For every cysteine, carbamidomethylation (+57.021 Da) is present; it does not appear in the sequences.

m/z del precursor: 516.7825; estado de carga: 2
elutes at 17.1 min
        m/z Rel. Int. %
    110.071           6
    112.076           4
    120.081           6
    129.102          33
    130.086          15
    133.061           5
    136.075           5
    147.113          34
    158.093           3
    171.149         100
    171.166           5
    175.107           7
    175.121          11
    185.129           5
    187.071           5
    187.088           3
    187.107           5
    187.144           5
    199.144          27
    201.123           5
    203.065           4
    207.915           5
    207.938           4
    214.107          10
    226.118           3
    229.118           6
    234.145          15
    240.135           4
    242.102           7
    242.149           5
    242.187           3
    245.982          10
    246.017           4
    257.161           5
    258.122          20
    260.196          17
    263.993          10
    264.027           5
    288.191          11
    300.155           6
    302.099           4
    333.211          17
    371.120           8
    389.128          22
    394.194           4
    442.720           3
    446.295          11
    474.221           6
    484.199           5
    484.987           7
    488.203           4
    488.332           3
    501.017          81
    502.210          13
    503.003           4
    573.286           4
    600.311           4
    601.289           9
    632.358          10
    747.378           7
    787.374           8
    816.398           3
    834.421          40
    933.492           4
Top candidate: VVSDGEIVSK
Confidence: 99%
Also possible: -
Elemental formula: C44H77N11O17
Calculated mass: 1031.5499 Da
Precursor mass error: +0.5 ppm
Backbone bonds with an ion: 8 of 9
Order not shown by the fragments: G5-E6
Assignments:
129.102: y1-H2O
130.086: y1-NH3
147.113: y1
171.149: a2
199.144: b2
234.145: y2
300.155: internal-GEI
302.099: internal-DGE
333.211: y3
389.128: internal-SDGE
446.295: y4
632.358: y6
747.378: y7
816.398: y8-H2O
834.421: y8
933.492: y9

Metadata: The protein sample was treated with trypsin for digestion. The measurements used Q Exactive as the mass spectrometer and HCD for fragmentation.